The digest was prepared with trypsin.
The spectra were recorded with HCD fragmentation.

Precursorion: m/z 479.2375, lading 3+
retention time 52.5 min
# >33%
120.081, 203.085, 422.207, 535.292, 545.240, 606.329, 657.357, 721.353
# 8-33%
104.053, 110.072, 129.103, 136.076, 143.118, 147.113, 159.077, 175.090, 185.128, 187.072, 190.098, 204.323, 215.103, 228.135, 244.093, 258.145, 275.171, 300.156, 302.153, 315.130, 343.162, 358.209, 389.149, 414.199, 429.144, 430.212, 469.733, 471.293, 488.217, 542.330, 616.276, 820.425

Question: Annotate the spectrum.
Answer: 147.113 y1 +K, 275.171 y2 +Q, 422.207 y3 +M(+15.99), 535.292 y4 +L, 606.329 y5 +A, 721.353 y6 +D, 820.425 y7 +V, 203.085 b2 +MA, 302.153 b3 +V, 430.212 b4 +Q, 545.240 b5 +D, 616.276 b6 +A, 129.103 y1-H2O, 258.145 y2-NH3, 358.209 y3-CH4SO, 471.293 y4-CH4SO, 542.330 y5-CH4SO, 657.357 y6-CH4SO, 175.090 a2, 159.077 int(DA-CO), 185.128 int(AL), 187.072 int(DA), 215.103 int(VD), 228.135 int(VQ), 244.093 int(QD), 300.156 int(DAL), 315.130 int(QDA), 343.162 int(VQD), 414.199 int(AVQD), 104.053 M immonium

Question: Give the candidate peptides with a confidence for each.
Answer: MAVQDAVDALM(+15.99)QK 99%

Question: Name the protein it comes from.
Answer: Ran GTPase-activating protein 1 (RANGAP1, P46060), residues 488 to 500.